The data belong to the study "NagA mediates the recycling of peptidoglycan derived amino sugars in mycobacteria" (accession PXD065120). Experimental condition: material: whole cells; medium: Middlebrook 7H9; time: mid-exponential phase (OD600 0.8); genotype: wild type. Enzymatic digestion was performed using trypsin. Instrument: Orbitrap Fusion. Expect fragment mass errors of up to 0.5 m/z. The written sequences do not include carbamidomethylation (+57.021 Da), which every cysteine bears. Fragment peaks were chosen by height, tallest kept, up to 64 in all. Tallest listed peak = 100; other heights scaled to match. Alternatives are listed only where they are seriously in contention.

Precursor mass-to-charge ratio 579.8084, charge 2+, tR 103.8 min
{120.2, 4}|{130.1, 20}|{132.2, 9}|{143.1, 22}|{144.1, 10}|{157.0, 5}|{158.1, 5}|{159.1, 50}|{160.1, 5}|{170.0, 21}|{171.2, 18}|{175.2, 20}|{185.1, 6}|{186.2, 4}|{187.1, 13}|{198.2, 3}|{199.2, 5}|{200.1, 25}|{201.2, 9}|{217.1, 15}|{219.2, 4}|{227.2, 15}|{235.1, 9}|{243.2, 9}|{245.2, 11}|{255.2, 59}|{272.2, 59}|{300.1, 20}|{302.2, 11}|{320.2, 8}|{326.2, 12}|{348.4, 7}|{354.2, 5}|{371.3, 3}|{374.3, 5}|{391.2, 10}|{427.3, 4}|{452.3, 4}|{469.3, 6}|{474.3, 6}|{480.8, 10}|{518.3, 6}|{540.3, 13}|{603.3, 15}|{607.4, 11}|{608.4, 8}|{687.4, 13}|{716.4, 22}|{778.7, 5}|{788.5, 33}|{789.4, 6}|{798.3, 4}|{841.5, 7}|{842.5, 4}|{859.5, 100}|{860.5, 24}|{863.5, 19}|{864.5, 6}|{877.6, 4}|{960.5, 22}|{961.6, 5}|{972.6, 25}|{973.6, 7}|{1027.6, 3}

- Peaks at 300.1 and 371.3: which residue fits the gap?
  Delta = 71.2; match: alanine (A) (residue mass 71.0).

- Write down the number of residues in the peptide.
  Peptide length = 9 residues.

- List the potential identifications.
  1. WLATFAFFR, very high, 99%

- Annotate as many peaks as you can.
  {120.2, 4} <immonium F>|{130.1, 20} <unknown>|{132.2, 9} <unknown>|{143.1, 22} <unknown>|{144.1, 10} <unknown>|{157.0, 5} <unknown>|{158.1, 5} <unknown>|{159.1, 50} <unknown>|{160.1, 5} <unknown>|{170.0, 21} <unknown>|{171.2, 18} <unknown>|{175.2, 20} <y_1>|{185.1, 6} <unknown>|{186.2, 4} <unknown>|{187.1, 13} <unknown>|{198.2, 3} <unknown>|{199.2, 5} <unknown>|{200.1, 25} <unknown>|{201.2, 9} <unknown>|{217.1, 15} <unknown>|{219.2, 4} <unknown>|{227.2, 15} <unknown>|{235.1, 9} <unknown>|{243.2, 9} <unknown>|{245.2, 11} <unknown>|{255.2, 59} <unknown>|{272.2, 59} <a_2>|{300.1, 20} <b_2>|{302.2, 11} <unknown>|{320.2, 8} <unknown>|{326.2, 12} <unknown>|{348.4, 7} <unknown>|{354.2, 5} <unknown>|{371.3, 3} <b_3>|{374.3, 5} <unknown>|{391.2, 10} <unknown>|{427.3, 4} <unknown>|{452.3, 4} <y_3-NH3>|{469.3, 6} <y_3>|{474.3, 6} <unknown>|{480.8, 10} <unknown>|{518.3, 6} <unknown>|{540.3, 13} <y_4>|{603.3, 15} <unknown>|{607.4, 11} <unknown>|{608.4, 8} <unknown>|{687.4, 13} <y_5>|{716.4, 22} <unknown>|{778.7, 5} <unknown>|{788.5, 33} <y_6>|{789.4, 6} <y_6 isotope>|{798.3, 4} <unknown>|{841.5, 7} <y_7-H2O>|{842.5, 4} <unknown>|{859.5, 100} <y_7>|{860.5, 24} <y_7 isotope>|{863.5, 19} <unknown>|{864.5, 6} <unknown>|{877.6, 4} <unknown>|{960.5, 22} <unknown>|{961.6, 5} <unknown>|{972.6, 25} <y_8>|{973.6, 7} <y_8 isotope>|{1027.6, 3} <unknown>

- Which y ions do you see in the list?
  y1, y3, y4, y5, y6, y7 and y8.

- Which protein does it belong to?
  Uncharacterized protein (MSMEI_5574, I7GFN8), residues 336 to 344 (other genes whose proteins hold it: 1).